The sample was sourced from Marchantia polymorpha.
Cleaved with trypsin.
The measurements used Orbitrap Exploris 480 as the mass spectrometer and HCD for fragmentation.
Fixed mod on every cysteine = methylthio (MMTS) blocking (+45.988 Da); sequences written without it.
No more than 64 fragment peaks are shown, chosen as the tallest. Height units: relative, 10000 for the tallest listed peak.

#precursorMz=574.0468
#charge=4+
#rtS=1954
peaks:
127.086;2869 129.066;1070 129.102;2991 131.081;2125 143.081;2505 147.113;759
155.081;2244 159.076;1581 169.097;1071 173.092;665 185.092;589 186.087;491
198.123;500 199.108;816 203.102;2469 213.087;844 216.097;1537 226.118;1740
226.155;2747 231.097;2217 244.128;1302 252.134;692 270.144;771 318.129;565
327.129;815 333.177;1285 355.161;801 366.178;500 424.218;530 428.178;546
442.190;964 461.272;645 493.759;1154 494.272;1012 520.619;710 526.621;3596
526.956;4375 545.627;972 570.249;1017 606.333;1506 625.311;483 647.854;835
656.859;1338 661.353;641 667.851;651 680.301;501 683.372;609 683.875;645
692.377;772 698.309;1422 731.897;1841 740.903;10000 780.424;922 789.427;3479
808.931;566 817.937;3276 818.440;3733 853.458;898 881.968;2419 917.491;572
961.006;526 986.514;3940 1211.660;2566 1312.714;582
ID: AATESAGAGPPATPKPVEAEKGEK - confident
PTMs: none; Molecular formula: C98H161N27O36; Mass error: -0.7 ppm; Matched intensity: 94%; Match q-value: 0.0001
What each peak is: 147.113 = y1; 333.177 = y3; 461.272 = y4; 661.353 = y6; 986.514 = y9; 493.759 = y9 2+; 1211.660 = y11; 606.333 = y11 2+; 1312.714 = y12; 656.859 = y12 2+; 692.377 = y13 2+; 740.903 = y14 2+; 494.272 = y14 3+; 789.427 = y15 2+; 526.621 = y15 3+; 817.937 = y16 2+; 545.627 = y16 3+; 853.458 = y17 2+; 881.968 = y18 2+; 917.491 = y19 2+; 961.006 = y20 2+; 143.081 = b2; 244.128 = b3; 129.102 = y1-H2O; 647.854 = y12-H2O 2+; 683.372 = y13-H2O 2+; 731.897 = y14-H2O 2+; 780.424 = y15-H2O 2+; 808.931 = y16-H2O 2+; 226.118 = b3-H2O; 355.161 = b4-H2O; 442.190 = b5-H2O; 570.249 = b7-H2O; 698.309 = b9-H2O; 127.086 = internal-GP-CO; 129.066 = internal-AG; 131.081 = internal-SA-CO; 155.081 = internal-GP; 159.076 = internal-SA; 169.097 = internal-PA; 173.092 = internal-AT; 186.087 = internal-GAG; 199.108 = internal-TP; 203.102 = internal-TE-CO; 213.087 = internal-TE-H2O; 216.097 = internal-SAG; 226.155 = internal-PK; 231.097 = internal-TE; 252.134 = internal-GPP; 270.144 = internal-PAT; 318.129 = internal-TES; 526.956 = y15 3+ isotope; 683.875 = y13-H2O 2+ isotope; 818.440 = y16 2+ isotope